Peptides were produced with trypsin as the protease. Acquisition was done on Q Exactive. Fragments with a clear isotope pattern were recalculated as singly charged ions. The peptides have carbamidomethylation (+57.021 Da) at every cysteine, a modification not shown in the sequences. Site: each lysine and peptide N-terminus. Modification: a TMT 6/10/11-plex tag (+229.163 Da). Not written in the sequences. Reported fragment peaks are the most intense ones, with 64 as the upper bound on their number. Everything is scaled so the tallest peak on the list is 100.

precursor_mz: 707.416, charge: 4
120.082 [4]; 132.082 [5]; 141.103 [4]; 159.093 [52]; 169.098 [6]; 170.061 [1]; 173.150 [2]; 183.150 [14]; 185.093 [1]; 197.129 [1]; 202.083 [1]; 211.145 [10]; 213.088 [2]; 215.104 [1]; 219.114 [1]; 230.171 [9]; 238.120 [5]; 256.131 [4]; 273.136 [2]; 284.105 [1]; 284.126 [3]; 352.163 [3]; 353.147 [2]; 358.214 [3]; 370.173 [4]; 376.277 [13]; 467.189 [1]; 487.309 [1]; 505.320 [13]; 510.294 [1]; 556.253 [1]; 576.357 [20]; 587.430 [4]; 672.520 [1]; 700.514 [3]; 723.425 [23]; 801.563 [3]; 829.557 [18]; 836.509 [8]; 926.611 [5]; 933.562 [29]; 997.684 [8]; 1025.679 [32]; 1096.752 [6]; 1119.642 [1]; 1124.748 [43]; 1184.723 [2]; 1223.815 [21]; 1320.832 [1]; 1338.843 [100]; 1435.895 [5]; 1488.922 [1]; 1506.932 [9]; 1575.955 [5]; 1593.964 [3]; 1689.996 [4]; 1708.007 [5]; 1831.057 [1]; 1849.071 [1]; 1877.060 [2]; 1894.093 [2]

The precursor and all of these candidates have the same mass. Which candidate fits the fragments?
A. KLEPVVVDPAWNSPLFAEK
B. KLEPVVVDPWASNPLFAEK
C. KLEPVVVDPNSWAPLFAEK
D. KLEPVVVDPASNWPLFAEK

D (KLEPVVVDPASNWPLFAEK).

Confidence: 99%
Explained peaks:
y1	376.277
y2	505.320
y3	576.357
y4	723.425
y5	836.509
y6	933.562
y7	1119.642
b1	587.430
b2	700.514
b3	829.557
b4	926.611
b5	1025.679
b6	1124.748
b7	1223.815
b8	1338.843
b9	1435.895
b10	1506.932
b11	1593.964
b12	1708.007
b13	1894.093
y2-H2O	487.309
b8-H2O	1320.832
b10-H2O	1488.922
b11-H2O	1575.955
b12-H2O	1689.996
b13-NH3	1877.060
a2	672.520
a3	801.563
a5	997.684
a6	1096.752
internal PA-CO	141.103
internal PA	169.098
internal PL-CO	183.150
internal DP-CO	185.093
internal PV	197.129
internal SN	202.083
internal PL	211.145
internal DP	213.088
internal VD	215.104
internal FA	219.114
internal PAS-H2O	238.120
internal PAS	256.131
internal DPA	284.126
internal PLF	358.214
internal PASN	370.173
internal PVVVD	510.294
internal PASNW	556.253
Imm-F	120.082
Imm-W	159.093
intact tag	230.171